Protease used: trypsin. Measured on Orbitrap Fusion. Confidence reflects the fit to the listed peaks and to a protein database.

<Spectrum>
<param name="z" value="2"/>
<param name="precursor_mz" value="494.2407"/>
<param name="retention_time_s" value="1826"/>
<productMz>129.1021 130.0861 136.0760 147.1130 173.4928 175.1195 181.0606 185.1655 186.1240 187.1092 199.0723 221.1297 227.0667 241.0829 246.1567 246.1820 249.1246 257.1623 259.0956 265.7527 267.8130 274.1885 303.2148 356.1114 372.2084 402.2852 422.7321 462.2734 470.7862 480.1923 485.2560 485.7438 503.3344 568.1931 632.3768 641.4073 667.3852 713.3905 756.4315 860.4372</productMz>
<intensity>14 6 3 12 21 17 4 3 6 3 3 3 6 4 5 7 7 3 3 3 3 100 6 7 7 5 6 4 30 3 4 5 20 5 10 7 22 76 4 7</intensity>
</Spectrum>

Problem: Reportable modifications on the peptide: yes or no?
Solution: Modified: yes (cyclisation to pyroglutamate on the N-terminus).

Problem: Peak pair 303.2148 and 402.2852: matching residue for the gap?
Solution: Peak-to-peak difference 99.0704; matches valine (V), residue mass 99.0684.

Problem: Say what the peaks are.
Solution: 129.1021: y1-H2O | 130.0861: y1-NH3 | 147.1130: y1 | 199.0723: a2 | 227.0667: b2 | 303.2148: y2 | 356.1114: b3 | 372.2084: y6-H2O^2 | 402.2852: y3 | 503.3344: y4 | 568.1931: b5-H2O | 632.3768: y5

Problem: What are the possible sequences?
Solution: (pyro)-QDEETVRK (prob. 99%)

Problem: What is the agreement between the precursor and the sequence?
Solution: Theoretical m/z 494.2407; mass error 0.0 ppm.

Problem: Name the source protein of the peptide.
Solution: Switch-associated protein 70 (SWAP70, Q9UH65), residues 441 to 448.

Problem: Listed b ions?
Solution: b2 and b3.

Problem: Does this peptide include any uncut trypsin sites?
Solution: The enzyme failed to cut after R7, giving a count of 1.